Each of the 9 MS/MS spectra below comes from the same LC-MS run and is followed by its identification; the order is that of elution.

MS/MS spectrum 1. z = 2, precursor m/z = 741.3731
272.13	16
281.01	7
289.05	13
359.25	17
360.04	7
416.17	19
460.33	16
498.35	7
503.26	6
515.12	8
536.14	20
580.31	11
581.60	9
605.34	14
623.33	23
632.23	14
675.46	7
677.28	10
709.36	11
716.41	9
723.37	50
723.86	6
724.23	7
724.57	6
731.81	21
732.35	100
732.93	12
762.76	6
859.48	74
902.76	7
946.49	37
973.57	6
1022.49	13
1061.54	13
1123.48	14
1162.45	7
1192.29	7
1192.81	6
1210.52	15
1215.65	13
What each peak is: y9 = 973.57 | y13 = 1215.65 | y14^2+ +H = 677.28 | b7 = 580.31 | b13-NH3 = 1162.45 | prec-H2O^2+ = 732.35
Top hit: [Acetyl]-SHGGGAAVTLNDGRK
Confidence in the match: probable, 90%
Next best: none in contention
Elemental formula: C60H100N22O22 | Cleavages seen: 4 of 14 | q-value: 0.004 | Observed mass: 1480.732 Da | Order not fixed by the main ion series: G3-A6, V8-K15

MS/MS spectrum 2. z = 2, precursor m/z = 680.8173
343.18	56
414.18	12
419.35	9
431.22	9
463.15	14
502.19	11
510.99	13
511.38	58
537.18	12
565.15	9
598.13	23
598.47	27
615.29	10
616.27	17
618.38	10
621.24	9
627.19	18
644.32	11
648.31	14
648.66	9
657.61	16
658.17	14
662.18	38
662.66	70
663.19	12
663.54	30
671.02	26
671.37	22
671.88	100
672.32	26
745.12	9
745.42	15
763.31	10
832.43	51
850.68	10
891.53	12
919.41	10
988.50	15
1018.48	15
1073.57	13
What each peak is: y3 +PAR = 343.18 | y4 +A = 414.18 | y5 +P = 511.38 | y6 +S = 598.47 | y10 = 988.50 | b5 = 502.19 | b8 +SSS = 763.31 | b11 +SPA = 1018.48 | b7-H2O = 658.17 | b8-H2O = 745.42 | b9-H2O = 832.43 | prec-H2O^2+ = 671.88
Top hit: [Acetyl]-ASTAESSSSPAPAR
Confidence in the match: probable, 90%
Next best: none in contention
Elemental formula: C54H89N17O24 | Cleavages seen: 6 of 13 | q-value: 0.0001 | Observed mass: 1359.620 Da | Order not fixed by the main ion series: A1-A4, P12-R14

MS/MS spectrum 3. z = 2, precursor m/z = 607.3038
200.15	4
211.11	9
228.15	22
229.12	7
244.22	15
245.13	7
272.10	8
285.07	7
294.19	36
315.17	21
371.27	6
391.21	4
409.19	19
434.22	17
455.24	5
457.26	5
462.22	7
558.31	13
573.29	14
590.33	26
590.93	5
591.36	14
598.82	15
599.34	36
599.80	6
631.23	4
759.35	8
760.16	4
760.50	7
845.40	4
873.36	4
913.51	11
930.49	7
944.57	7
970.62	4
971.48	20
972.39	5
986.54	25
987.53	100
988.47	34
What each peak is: y2 +PK = 244.22 | y3 +A = 315.17 | y7 = 759.35 | y10 +GGL = 986.54 | b2 +VQ = 228.15 | b3 +G = 285.07 | b5 +GL = 455.24 | y7-H2O^2+ = 371.27 | b2-NH3 = 211.11 | a2 = 200.15 | y7 iso1 = 760.16
Top hit: VQGGLEDEAAPK
Confidence in the match: probable, 90%
Next best: none in contention
Elemental formula: C51H84N14O20 | Cleavages seen: 5 of 11 | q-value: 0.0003 | Observed mass: 1212.593 Da | Order not fixed by the main ion series: V1-Q2, G4-L5, E6-A9, P11-K12

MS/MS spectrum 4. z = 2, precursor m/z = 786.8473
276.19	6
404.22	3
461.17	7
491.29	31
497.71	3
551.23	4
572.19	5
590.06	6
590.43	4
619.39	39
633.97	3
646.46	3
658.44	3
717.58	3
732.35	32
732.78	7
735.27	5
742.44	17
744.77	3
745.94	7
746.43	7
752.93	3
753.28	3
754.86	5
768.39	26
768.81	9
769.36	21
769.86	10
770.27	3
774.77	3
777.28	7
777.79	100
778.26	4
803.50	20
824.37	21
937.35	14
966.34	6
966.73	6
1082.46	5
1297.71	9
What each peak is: y3 +QTR = 404.22 | y4 +S = 491.29 | y5 +Q = 619.39 | y6 +L = 732.35 | y7 +A = 803.50 | y8 +Y = 966.73 | b9 = 1082.46 | b4-NH3 = 461.17 | b5-NH3 = 590.06 | b6-NH3 = 753.28 | b7-NH3 = 824.37 | b8-NH3 = 937.35 | a6 = 742.44 | y11 or b11 = 1297.71 | prec-H2O^2+ = 777.79
Top hit: QM[Oxidation]SDEYALQSQTR
Confidence in the match: confident, 99%
Next best: none in contention
Elemental formula: C63H101N19O26S | Cleavages seen: 6 of 12 | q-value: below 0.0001 | Observed mass: 1571.680 Da | Order not fixed by the main ion series: Q1-E5, Q11-R13

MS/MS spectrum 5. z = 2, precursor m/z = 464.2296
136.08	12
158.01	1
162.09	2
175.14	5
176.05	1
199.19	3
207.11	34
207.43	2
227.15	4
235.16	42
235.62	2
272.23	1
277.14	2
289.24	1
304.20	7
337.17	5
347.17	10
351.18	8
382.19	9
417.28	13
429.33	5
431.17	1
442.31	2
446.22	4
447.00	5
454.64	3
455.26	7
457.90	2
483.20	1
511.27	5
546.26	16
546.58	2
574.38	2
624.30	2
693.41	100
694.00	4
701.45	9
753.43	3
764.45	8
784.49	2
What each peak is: y1 +R = 175.14 | y2 +E = 304.20 | y3 +I = 417.28 | y4 +E = 546.26 | y5 +F = 693.41 | y5^2+ = 347.17 | y6 +A = 764.45 | b2 +YA = 235.16 | b3 +F = 382.19 | b4 +E = 511.27 | b5 +I = 624.30 | b6 +E = 753.43 | a2 = 207.11 | prec-H2O^2+ = 455.26
Top hit: YAFEIER
Confidence in the match: confident, 99%
Next best: none in contention
Elemental formula: C43H62N10O13 | Cleavages seen: 6 of 6 | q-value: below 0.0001 | Observed mass: 926.445 Da | Order not fixed by the main ion series: none

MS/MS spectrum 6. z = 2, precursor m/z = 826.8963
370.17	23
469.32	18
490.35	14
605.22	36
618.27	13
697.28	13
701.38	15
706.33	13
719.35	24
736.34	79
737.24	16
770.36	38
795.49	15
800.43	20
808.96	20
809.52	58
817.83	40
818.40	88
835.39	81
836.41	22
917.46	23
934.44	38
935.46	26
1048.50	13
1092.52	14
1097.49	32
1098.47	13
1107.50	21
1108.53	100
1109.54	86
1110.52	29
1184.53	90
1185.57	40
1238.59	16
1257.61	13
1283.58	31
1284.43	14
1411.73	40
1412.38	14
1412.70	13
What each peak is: y4 = 490.35 | y5 +D = 605.22 | y6 +M = 736.34 | y7 +V = 835.39 | y8 +V = 934.44 | y9 +Y = 1097.49 | y10 +S = 1184.53 | y11 +V = 1283.58 | y12 +Q = 1411.73 | y12^2+ = 706.33 | y13^2+ +Q = 770.36 | b3 +LQQ = 370.17 | b4 +V = 469.32 | b6 +SY = 719.35 | b8 +VV = 917.46 | b9 +M = 1048.50 | y12-H2O^2+ = 697.28 | b6-H2O = 701.38 | b7-H2O = 800.43 | prec-H2O^2+ = 817.83 | y6 iso1 = 737.24 | y7 iso1 = 836.41 | y8 iso1 = 935.46 | y9 iso1 = 1098.47 | y10 iso1 = 1185.57 | y11 iso1 = 1284.43
Top hit: LQQVSYVVMDEADR
Confidence in the match: confident, 99%
Next best: none in contention
Elemental formula: C70H113N19O25S | Cleavages seen: 10 of 13 | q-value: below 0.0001 | Observed mass: 1651.778 Da | Order not fixed by the main ion series: E11-R14

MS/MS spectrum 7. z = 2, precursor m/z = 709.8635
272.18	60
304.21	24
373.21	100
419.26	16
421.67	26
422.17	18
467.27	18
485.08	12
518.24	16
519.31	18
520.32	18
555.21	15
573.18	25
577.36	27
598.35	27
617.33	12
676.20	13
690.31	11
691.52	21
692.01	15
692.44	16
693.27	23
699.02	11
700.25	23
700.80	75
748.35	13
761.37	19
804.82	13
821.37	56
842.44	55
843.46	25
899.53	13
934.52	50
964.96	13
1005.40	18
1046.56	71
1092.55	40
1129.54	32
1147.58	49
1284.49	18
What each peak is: y2 +PR = 272.18 | y3 +T = 373.21 | y4 +F = 520.32 | y5 +G = 577.36 | y7 +ED = 821.37 | y8 +L = 934.52 | y9 +A = 1005.40 | y10 +S = 1092.55 | b7 = 598.35 | b9 +ED = 842.44 | b10 +G = 899.53 | b11 +F = 1046.56 | b12 +T = 1147.58 | b6-H2O = 467.27 | b12-H2O = 1129.54 | prec-H2O^2+ = 700.80 | b9 iso1 = 843.46
Top hit: IAAASALEDGFTPR
Confidence in the match: confident, 99%
Next best: none in contention
Elemental formula: C62H99N17O21 | Cleavages seen: 8 of 13 | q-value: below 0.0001 | Observed mass: 1417.712 Da | Order not fixed by the main ion series: I1-A4, E8-D9, P13-R14

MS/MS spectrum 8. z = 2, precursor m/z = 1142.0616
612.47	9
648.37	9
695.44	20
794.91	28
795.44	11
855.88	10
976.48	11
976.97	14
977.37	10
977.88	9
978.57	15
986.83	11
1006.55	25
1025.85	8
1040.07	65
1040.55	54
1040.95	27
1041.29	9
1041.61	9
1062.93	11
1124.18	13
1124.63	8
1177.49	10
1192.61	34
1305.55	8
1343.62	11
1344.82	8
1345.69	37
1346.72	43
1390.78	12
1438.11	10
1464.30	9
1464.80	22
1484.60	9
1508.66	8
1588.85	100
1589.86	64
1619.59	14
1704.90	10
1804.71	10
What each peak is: y5 = 648.37 | y9 = 1006.55 | y11 +GE = 1192.61 | y12 +L = 1305.55 | y15 +PSV = 1588.85 | y15^2+ = 794.91 | b6 = 695.44 | b9 +PSV = 978.57 | y15 iso1 = 1589.86
Top hit: FMSLTDPSVLGEGETAKLEMK
Confidence in the match: probable, 90%
Next best: none in contention
Elemental formula: C99H163N23O34S2 | Cleavages seen: 5 of 20 | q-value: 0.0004 | Observed mass: 2282.109 Da | Order not fixed by the main ion series: F1-D6, P7-V9, G11-E12, G13-A16, K17-K21

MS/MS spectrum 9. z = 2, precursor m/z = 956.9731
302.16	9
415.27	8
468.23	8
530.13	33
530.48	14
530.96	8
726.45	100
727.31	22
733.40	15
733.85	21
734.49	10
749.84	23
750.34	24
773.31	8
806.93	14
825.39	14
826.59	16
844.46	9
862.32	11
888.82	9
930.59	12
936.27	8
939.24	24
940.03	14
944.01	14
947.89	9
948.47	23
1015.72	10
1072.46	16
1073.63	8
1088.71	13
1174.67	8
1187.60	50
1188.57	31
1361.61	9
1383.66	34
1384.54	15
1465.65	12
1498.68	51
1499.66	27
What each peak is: y4 = 530.13 | y6 +PV = 726.45 | y7 +V = 825.39 | y13 = 1498.68 | y13^2+ = 750.34 | b3 +VMA = 302.16 | b4 +L = 415.27 | b10 = 1088.71 | b11 +V = 1187.60 | b13 +PV = 1383.66 | prec-H2O^2+ = 947.89 | y6 iso1 = 727.31 | b11 iso1 = 1188.57 | b13 iso1 = 1384.54 | y13 iso1 = 1499.66
Top hit: VMALPNGEFEVPVPEER
Confidence in the match: probable, 90%
Next best: none in contention
Elemental formula: C85H133N21O27S | Cleavages seen: 5 of 16 | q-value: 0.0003 | Observed mass: 1911.932 Da | Order not fixed by the main ion series: V1-A3, P5-E10, P12-V13, P14-R17

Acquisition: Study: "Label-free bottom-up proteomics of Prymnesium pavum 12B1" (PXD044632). The material is from Prymnesium parvum. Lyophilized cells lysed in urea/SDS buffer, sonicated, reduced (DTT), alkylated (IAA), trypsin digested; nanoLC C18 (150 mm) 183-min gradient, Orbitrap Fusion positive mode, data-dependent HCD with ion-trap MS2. Protease: trypsin. Run on Orbitrap Fusion, fragmented with CID. Fragment masses are of low resolution, good to about 0.5 m/z.